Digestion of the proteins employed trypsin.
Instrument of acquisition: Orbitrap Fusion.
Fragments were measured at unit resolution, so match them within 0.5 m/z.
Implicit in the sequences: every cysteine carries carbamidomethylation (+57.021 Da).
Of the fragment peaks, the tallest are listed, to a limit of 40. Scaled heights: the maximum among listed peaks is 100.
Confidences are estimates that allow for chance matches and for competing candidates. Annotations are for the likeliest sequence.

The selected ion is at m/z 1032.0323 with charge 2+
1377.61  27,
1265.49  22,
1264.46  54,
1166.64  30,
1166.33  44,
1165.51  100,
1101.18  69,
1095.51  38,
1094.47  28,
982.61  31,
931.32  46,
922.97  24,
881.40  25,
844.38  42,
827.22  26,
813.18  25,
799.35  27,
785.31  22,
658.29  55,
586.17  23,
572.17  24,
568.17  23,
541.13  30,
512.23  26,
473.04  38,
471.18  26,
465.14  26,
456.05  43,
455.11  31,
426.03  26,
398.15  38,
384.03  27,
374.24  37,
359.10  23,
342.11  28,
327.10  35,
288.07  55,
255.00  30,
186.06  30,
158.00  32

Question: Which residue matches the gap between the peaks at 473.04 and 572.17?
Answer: Between the peaks lies a gap of 99.13, matching valine (V), for which the residue mass is 99.07.

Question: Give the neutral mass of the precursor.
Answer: Neutral mass: 2062.050 Da; formula: (m/z − 1.00728) × 2.

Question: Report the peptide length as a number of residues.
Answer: Residue count: 19.

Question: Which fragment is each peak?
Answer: 374.24 [y3+] | 658.29 [y6+] | 844.38 [y7+] | 931.32 [y8+] | 1094.47 [y9+] | 1165.51 [y10+] | 1264.46 [y11+] | 1377.61 [y12+] | 186.06 [b2+] | 473.04 [b5+] | 572.17 [b6+] | 799.35 [b8+] | 471.18 [y4-NH3+] | 827.22 [y7-NH3+] | 255.00 [b3-H2O+] | 384.03 [b4-H2O+] | 455.11 [b5-H2O+] | 456.05 [b5-NH3+] | 881.40 [b9-NH3+] | 158.00 [a2+] | 1166.33 [y10+ iso1] | 1265.49 [y11+ iso1]

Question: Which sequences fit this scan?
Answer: NASEAVNLVAYSWGLNNLK
Estimated confidence: 99%

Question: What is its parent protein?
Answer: cysteine desulfurase (Tery_4358, Q10WM4), residues 98 to 116.

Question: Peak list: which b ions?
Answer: b2, b5, b6 and b8.